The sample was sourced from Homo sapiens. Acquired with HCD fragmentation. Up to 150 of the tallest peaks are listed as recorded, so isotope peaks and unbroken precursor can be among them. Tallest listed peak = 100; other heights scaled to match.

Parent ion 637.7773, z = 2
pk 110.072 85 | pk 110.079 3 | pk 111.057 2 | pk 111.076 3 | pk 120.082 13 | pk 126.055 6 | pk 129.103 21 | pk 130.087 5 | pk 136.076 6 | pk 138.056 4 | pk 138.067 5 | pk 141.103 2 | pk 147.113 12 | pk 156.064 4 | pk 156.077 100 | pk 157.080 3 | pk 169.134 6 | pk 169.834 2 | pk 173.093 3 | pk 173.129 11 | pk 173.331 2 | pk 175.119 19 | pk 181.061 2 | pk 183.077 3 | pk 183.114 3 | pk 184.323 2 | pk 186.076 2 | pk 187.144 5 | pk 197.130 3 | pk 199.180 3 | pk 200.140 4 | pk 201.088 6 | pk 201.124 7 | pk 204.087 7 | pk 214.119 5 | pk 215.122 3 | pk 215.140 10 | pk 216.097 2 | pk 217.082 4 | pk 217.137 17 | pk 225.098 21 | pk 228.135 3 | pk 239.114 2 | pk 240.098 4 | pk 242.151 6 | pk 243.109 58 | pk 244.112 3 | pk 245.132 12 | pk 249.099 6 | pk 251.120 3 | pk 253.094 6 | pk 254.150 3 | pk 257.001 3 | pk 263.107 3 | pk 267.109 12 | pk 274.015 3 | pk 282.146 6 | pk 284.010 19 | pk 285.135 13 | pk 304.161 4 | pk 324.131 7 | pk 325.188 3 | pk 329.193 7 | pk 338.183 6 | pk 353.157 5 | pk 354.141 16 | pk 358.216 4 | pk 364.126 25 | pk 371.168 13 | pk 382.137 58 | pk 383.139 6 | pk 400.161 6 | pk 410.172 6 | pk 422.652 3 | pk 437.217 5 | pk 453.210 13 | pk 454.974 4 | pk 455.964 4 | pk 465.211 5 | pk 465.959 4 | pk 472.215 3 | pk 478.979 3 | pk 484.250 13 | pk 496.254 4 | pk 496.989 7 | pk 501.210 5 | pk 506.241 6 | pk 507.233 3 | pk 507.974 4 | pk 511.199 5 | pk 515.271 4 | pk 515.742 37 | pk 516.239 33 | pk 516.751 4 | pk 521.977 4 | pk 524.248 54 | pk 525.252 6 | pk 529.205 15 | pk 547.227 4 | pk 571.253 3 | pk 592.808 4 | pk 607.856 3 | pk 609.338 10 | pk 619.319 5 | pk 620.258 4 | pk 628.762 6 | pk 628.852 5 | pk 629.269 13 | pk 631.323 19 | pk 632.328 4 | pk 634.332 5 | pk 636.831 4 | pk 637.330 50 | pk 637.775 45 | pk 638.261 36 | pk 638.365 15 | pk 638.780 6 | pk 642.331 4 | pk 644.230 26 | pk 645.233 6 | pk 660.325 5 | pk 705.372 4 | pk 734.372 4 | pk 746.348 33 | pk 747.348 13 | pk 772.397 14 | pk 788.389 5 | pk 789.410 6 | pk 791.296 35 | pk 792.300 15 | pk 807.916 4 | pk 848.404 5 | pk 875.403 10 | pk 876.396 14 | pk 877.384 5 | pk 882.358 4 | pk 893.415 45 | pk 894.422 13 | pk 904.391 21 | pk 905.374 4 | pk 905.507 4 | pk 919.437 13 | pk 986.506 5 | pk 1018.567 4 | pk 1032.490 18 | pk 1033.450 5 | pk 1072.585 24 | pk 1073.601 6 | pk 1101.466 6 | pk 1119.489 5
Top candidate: DEHFDFIQSH
Est. probability: 99%
Modifications: none
Chemical formula: C57H75N15O19
Protein: Cytoplasmic dynein 1 light intermediate chain 1 (DYNC1LI1, Q9Y6G9)
Residues: 261-270
Organism: Homo sapiens
Residues the ladder does not order: D1-E2
Explained peaks: 110.072 -> Imm-H | 111.076 -> Imm-H+i | 120.082 -> Imm-F | 138.067 -> y1-H2O | 156.077 -> y1 | 157.080 -> y1+i | 216.097 -> internal QS | 217.082 -> a2 | 225.098 -> y2-H2O | 239.114 -> internal EH-CO | 242.151 -> internal IQ | 243.109 -> y2 | 244.112 -> y2+i | 249.099 -> internal EH-H2O | 267.109 -> internal EH | 285.135 -> internal HF | 353.157 -> y3-H2O | 354.141 -> a3 | 364.126 -> b3-H2O | 371.168 -> y3 | 382.137 -> b3 | 383.139 -> b3+i | 400.161 -> internal HFD | 410.172 -> internal FDF | 484.250 -> y4 | 501.210 -> a4 | 507.233 -> y8-NH3²⁺ | 511.199 -> b4-H2O | 515.742 -> y8²⁺ | 516.239 -> y8²⁺+i | 529.205 -> b4 | 547.227 -> internal HFDF | 571.253 -> y9-H2O²⁺ | 629.269 -> p-NH3²⁺ | 631.323 -> y5 | 632.328 -> y5+i | 637.775 -> p²⁺ | 644.230 -> b5 | 645.233 -> b5+i | 746.348 -> y6 | 747.348 -> y6+i | 791.296 -> b6 | 792.300 -> b6+i | 875.403 -> y7-H2O | 876.396 -> y7-NH3 | 893.415 -> y7 | 894.422 -> y7+i | 904.391 -> b7 | 1101.466 -> b9-H2O | 1119.489 -> b9